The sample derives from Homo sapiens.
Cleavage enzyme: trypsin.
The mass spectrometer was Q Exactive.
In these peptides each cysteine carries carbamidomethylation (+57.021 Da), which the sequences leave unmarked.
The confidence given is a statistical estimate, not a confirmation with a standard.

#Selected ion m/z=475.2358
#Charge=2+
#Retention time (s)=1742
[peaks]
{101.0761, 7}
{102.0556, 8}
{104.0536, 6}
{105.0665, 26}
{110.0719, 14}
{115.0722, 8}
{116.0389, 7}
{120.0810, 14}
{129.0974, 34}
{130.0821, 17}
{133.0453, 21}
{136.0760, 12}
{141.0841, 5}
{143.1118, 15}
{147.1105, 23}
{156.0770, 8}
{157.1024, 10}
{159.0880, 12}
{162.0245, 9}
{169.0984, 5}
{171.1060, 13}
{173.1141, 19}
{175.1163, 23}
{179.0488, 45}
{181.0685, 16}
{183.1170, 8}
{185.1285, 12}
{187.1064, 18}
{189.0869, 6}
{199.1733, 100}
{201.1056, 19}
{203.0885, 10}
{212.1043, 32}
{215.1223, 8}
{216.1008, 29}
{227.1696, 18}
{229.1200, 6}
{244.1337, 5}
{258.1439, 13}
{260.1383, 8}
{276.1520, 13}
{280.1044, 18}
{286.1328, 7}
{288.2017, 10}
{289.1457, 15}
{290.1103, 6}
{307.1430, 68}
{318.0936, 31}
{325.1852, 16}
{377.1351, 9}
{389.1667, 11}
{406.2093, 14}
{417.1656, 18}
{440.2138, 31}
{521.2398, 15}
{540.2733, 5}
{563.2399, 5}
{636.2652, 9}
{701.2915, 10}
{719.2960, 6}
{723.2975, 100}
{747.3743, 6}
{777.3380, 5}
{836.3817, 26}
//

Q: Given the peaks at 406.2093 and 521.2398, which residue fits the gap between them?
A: Measured gap 115.0305 versus residue mass 115.0269: a match to aspartate (D).

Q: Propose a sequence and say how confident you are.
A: {"IISDDVCK": "firm, 99%"}

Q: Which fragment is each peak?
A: 147.1105 (y1 +K) | 307.1430 (y2 +C) | 406.2093 (y3 +V) | 521.2398 (y4 +D) | 636.2652 (y5 +D) | 723.2975 (y6 +S) | 836.3817 (y7 +I) | 318.0936 (internal SDD)

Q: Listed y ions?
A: y1, y2, y3, y4, y5, y6 and y7.

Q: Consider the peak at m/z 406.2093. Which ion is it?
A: Ion y3 is the peak at m/z 406.2093: the last 3 residues (VCK), charge 1+.

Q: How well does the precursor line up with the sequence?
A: Theoretical m/z = 475.2366, thus error = -1.7 ppm.